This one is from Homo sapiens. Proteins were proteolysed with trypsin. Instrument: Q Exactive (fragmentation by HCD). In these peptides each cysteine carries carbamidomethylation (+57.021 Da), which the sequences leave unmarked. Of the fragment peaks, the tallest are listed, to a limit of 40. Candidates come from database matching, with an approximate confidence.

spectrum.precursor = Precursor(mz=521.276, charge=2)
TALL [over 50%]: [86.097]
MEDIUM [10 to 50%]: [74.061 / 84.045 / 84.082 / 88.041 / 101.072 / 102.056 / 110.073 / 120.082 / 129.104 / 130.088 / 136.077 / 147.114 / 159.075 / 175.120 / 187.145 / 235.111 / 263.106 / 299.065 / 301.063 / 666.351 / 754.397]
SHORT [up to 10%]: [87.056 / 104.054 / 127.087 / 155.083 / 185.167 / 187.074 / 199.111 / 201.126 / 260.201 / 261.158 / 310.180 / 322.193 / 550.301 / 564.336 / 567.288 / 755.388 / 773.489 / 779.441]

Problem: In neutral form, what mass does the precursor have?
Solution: 1040.537 Da; that is (m/z − 1.00728) times 2.

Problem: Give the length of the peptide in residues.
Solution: Peptide length = 8 residues.

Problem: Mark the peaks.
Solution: [(147.114, "y1 +K"), (310.180, "y2 +Y"), (567.288, "y4 +EQ"), (666.351, "y5 +V"), (779.441, "y6 +I"), (263.106, "b2 +DF"), (129.104, "y1-H2O"), (130.088, "y1-NH3"), (88.041, "a1"), (235.111, "a2"), (84.045, "Imm-E-H2O"), (84.082, "Imm-K-NH3"), (86.097, "Imm-L/I"), (101.072, "Imm-Q"), (102.056, "Imm-E"), (120.082, "Imm-F"), (136.077, "Imm-Y")]

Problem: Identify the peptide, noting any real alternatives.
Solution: DFIVEQYK
Assignment confidence: 99%

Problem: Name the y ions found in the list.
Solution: y1, y2, y4, y5 and y6.